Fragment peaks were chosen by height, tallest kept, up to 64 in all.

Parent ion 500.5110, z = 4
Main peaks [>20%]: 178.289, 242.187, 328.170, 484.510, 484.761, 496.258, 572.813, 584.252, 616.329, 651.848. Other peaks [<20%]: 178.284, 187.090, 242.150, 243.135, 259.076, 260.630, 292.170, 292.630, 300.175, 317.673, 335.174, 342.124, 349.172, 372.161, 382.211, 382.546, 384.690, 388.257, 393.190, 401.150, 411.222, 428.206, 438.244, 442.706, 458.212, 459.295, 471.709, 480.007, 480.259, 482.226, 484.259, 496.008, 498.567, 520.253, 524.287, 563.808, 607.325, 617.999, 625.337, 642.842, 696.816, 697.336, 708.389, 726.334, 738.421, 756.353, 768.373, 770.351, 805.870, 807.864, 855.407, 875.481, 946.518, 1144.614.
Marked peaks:
625.337 y4
738.421 y5 +I
875.481 y6 +H
438.244 y6²⁺
946.518 y7 +A
524.287 y8²⁺ +T
1144.614 y9 +P
572.813 y9²⁺
382.211 y9³⁺
616.329 y10²⁺ +S
411.222 y10³⁺
651.848 y11²⁺ +A
708.389 y12²⁺ +L
617.999 y16³⁺
342.124 b3 +M(+15.99)GH
584.252 b5 +IE
292.630 b5²⁺
697.336 b6 +L
349.172 b6²⁺
768.373 b7 +A
384.690 b7²⁺
855.407 b8 +S
428.206 b8²⁺
242.187 y2-H2O
563.808 y9-H2O²⁺
607.325 y10-H2O²⁺
642.842 y11-H2O²⁺
520.253 b5-CH4SO
484.510 precursor-CH4SO⁴⁺
496.008 precursor-H2O⁴⁺
496.258 precursor-NH3⁴⁺
243.135 internal-IE
382.546 y9³⁺ isotope
484.761 precursor-CH4SO⁴⁺ isotope
Proposed peptide: M(+15.99)GHIELASPTAHIW(+31.99)FLK
P(correct): 0.85
Not ruled out: another sequence or form 0.15
Calculated monoisotopic mass: 1998.0033 Da
Mass error: +5.8 ppm
Order not fixed by the main ion series: G2-H3, I4-E5, W14-K17

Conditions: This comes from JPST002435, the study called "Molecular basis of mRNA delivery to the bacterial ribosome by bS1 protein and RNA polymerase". Origin (species): Escherichia coli. The enzyme used for digestion was trypsin. Fragmentation by HCD; spectra measured on Orbitrap Fusion Lumos.